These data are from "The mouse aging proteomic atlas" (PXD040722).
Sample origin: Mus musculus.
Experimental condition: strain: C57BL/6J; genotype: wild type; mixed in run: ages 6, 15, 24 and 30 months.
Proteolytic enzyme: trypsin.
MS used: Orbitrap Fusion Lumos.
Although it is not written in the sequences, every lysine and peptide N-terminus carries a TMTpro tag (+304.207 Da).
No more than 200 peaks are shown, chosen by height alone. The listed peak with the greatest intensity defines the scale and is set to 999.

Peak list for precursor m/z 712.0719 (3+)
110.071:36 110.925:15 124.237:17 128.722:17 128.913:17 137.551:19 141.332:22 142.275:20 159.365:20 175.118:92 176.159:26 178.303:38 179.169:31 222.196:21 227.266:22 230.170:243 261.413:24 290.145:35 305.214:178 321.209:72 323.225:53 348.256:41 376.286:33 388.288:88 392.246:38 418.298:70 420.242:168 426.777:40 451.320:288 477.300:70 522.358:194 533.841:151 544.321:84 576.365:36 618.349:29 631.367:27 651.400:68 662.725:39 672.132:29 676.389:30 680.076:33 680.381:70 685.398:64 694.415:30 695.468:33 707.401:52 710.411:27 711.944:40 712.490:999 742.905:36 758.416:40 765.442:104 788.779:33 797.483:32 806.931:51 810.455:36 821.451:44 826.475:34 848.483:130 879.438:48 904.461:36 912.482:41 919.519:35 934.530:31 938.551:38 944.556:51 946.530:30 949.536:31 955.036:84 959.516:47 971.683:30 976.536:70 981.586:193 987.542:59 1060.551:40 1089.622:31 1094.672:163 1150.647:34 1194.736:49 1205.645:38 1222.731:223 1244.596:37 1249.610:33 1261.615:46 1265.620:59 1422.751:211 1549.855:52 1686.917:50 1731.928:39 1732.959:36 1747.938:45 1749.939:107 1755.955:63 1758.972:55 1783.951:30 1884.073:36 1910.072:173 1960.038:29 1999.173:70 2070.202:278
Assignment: DKEIQM(+15.99)NEAK
Match confidence: 0.99
Mods: oxidation on M6
Molecular formula: C73[13C]21H159N17[15N]6O29S
Monoisotopic mass: 2133.1921 Da
Error: +0.8 ppm
Explained intensity: 28%
Bond coverage: 9 of 9
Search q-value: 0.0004
Organism: Mus musculus
Observed mass: 2133.194 Da
Residues the ladder does not order: none
Annotated peaks:
whole tag	305.214
a1+	392.246
b1+	420.242
b2++	426.777
y1+	451.320
y2+	522.358
y3+	651.400
b6-H2O++	676.389
y4+	765.442
b8++	806.931
y5-CH4SO+	848.483
y5+	912.482
y6-CH4SO+	976.536
b3+	981.586
y7-CH4SO+	1089.622
b4+	1094.672
a5+	1194.736
b5+	1222.731